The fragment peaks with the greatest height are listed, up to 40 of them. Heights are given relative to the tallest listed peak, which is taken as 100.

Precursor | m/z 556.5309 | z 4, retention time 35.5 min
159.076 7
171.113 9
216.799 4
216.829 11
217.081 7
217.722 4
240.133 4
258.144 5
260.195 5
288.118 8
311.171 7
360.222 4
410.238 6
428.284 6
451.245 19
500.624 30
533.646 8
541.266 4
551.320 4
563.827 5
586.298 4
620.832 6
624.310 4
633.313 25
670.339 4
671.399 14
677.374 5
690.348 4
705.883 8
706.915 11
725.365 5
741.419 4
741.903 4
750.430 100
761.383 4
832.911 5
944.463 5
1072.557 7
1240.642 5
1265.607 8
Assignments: {"586.298": "y5", "944.463": "y9", "541.266": "y10++ +H", "1265.607": "y12 +PS", "633.313": "y12++", "725.365": "y14++ +AL", "832.911": "y17++ +GSA", "159.076": "b2 +SA", "624.310": "y12-H2O++"}
Sequence: SASEALGSAALPSHSSAISQHSK (confidence 0.90)
Mods: none
Theoretical neutral mass: 2222.0927 Da
Precursor error: +0.8 ppm
Bonds covered: 7 of 22
Source protein: Alpha-ketoglutarate dehydrogenase component 4 (Kgd4, Q9CQX8)
Location: 34-56
Precursor neutral mass: 2222.094 Da
Termini: one end was not made by the enzyme

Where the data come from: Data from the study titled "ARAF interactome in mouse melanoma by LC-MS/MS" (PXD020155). Organism(s): Mus musculus. The sample: strain: NRAS-mutated mouse melanoma cells; material: cultured melanoma cells; medium: HAM F-12 with 10% fetal bovine serum; extract: anti-ARAF immunoprecipitation, on-bead tryptic digest. Enzymatic digestion was performed using trypsin. Run on Q Exactive HF-X, fragmented with HCD.